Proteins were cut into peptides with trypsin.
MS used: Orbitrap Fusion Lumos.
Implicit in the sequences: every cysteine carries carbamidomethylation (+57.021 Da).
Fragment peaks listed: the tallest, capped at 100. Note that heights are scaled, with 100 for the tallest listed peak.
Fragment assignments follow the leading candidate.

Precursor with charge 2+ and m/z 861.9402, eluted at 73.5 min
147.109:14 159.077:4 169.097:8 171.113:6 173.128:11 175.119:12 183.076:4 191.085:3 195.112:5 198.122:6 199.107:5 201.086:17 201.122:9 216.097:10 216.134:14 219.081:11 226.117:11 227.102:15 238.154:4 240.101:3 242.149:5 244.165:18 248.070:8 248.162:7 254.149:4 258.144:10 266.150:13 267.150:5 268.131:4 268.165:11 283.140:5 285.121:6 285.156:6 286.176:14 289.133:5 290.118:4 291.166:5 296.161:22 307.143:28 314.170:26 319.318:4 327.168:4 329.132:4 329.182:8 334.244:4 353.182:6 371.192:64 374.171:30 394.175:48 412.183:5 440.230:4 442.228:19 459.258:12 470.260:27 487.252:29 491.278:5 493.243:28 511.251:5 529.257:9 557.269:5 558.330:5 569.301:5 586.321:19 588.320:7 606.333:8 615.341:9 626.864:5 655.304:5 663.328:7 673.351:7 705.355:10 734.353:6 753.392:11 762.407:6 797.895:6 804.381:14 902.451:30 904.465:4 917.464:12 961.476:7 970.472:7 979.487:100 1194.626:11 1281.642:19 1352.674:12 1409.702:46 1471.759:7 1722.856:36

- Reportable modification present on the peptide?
  Yes. What should be reported: acetylation on the N-terminus.

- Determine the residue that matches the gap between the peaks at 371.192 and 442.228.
  Measured gap 71.036 versus residue mass 71.037: a match to alanine (A).

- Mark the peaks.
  {"159.077": "internal AS", "171.113": "internal IG", "173.128": "internal SI-CO", "183.076": "b2-H2O+", "198.122": "internal SK-H2O", "199.107": "internal PE-CO", "201.086": "b2+", "201.122": "internal SI", "216.097": "internal GAS", "216.134": "internal SK", "227.102": "internal PE", "242.149": "internal IGA", "248.070": "internal SC", "258.144": "internal SIG", "286.176": "a3+", "289.133": "y2-H2O+", "290.118": "y2-NH3+", "296.161": "b3-H2O+", "307.143": "y2+", "314.170": "b3+", "329.182": "internal SIGA", "353.182": "b4-H2O+", "371.192": "b4+", "374.171": "internal PEF", "394.175": "y3+", "442.228": "b5+", "487.252": "internal PEFI", "493.243": "y4+", "511.251": "b6-H2O+", "529.257": "b6+", "586.321": "internal PEFIV", "588.320": "y5-H2O+", "606.333": "y5+", "673.351": "internal PEFIVS", "705.355": "y13++", "753.392": "y6+", "961.476": "y8-H2O+", "970.472": "b10+", "979.487": "y8+", "1194.626": "y10+", "1281.642": "y11+", "1352.674": "y12+", "1409.702": "y13+", "1722.856": "p+"}

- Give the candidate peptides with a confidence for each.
  [Acetyl]-ASIGASSKPEFIVSCK - firm

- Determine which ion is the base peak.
  The m/z 979.487 peak is y8+, meaning the last 8 residues (PEFIVSCK), charge 1+.